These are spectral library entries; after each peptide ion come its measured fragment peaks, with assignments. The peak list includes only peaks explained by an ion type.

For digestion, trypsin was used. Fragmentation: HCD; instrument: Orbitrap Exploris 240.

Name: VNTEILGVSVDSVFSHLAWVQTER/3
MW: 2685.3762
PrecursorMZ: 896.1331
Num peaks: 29
175.119 247 y1
216.098 189 NT internal
228.135 490 VQ internal
231.098 246 TE internal
311.172 139 VQT-H2O internal
329.182 206 VQT internal
345.141 107 NTE internal
444.210 167 b4
458.225 258 NTEI internal
529.299 88 a5
539.283 188 b5-H2O
540.267 115 b5-NH3
557.294 176 b5
632.337 233 y5
780.402 208 y13(2+)
818.417 361 y6
837.916 113 y14(2+)
887.451 134 y15(2+)
889.454 560 y7
930.967 521 y16(2+)
980.502 177 y17(2+)
1002.537 324 y8
1009.012 999 y18(2+)
1065.554 736 y19(2+)
1139.597 292 y9
1226.629 370 y10
1373.698 450 y11
1559.799 94 y13
1674.825 126 y14
Confidence: confident

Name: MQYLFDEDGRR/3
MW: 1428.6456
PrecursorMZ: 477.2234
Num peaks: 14
101.071 324 Q immonium
102.055 948 E immonium
104.053 989 M immonium
120.081 925 F immonium
136.076 999 Y immonium
175.119 462 y1
194.625 245 y3(2+)
243.135 328 y4-H2O(2+)
260.107 281 b2
316.660 372 y5(2+)
504.249 237 y8(2+)
585.781 641 y9(2+)
641.298 265 y10-NH3(2+)
641.798 330 y10-NH3(2+)+i
Confidence: confident

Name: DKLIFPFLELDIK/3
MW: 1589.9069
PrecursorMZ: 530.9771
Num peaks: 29
102.055 87 E immonium
120.081 981 F immonium
129.102 240 y1-H2O
130.086 67 y1-NH3
147.113 250 y1
215.139 93 LE-CO internal
217.134 202 FP-CO internal
227.176 51 LI internal
243.134 165 LE internal
244.129 87 b2
245.129 141 FP internal
260.197 490 y2
339.203 108 b3-H2O
340.150 98 ELD-H2O internal
357.214 121 b3
358.162 127 ELD internal
375.224 128 y3
442.303 63 a4
470.298 242 b4
471.247 176 LELD internal
487.255 67 PFLE internal
488.313 181 y4
502.340 48 KLIF internal
589.372 133 a5
617.362 999 b5
714.419 107 b6
730.436 672 y6
861.489 181 b7
877.505 257 y7
Confidence: confident

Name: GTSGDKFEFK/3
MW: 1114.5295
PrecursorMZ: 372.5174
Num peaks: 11
120.081 443 F immonium
129.102 999 y1-H2O
130.086 338 y1-NH3
131.082 594 a2
141.066 154 b2-H2O
147.113 580 y1
159.077 313 b2
294.181 481 y2
435.722 281 y7(2+)
479.238 635 y8(2+)
570.292 232 y4
Confidence: confident